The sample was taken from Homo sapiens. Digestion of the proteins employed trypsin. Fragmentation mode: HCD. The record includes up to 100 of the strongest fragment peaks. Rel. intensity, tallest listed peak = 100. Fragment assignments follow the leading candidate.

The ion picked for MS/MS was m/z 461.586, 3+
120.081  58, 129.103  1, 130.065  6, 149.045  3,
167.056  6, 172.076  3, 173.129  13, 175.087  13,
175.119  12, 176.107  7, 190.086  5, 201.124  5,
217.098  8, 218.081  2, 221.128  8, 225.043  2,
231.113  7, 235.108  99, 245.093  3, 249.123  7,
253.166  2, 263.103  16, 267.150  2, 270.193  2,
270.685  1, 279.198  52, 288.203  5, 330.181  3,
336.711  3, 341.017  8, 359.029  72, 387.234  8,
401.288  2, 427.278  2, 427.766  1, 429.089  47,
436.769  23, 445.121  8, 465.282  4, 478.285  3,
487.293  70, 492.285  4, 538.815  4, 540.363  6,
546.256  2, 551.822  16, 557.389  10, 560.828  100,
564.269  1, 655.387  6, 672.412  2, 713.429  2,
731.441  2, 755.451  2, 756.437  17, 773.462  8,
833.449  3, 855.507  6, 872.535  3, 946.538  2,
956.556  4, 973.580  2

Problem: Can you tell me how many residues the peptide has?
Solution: Residue count: 11.

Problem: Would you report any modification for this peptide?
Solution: No, none to report.

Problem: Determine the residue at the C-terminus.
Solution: Arginine (R).

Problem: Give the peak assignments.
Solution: y1 = 175.12, y2 = 288.20, y4 = 557.39, y4++ = 279.20, y5 = 672.41, y5++ = 336.71, y6 = 773.46, y6++ = 387.23, y7 = 872.54, y7++ = 436.77, y8 = 973.58, y8++ = 487.29, y9++ = 560.83, b2 = 263.10, y2-H2O = 270.19, y3-NH3 = 427.28, y4-NH3 = 540.36, y4-NH3++ = 270.69, y5-NH3 = 655.39, y6-H2O = 755.45, y6-NH3 = 756.44, y7-NH3 = 855.51, y7-H2O++ = 427.77, y8-NH3 = 956.56, y8-H2O++ = 478.29, y9-H2O++ = 551.82, b2-H2O = 245.09, a2 = 235.11, int(TV-CO) = 173.13, int(TV) = 201.12, int(FT-CO) = 221.13, int(FT-H2O) = 231.11, int(FT) = 249.12, Imm-F = 120.08

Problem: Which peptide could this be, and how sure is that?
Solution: DFFTVTDLRIR
Est. probability: 99%
Other candidates: none

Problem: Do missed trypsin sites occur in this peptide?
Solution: Cleavage was missed after R9, for a total of 1.

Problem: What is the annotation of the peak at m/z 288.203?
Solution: m/z 288.203, ion y2, the last 2 residues (IR), charge 1+.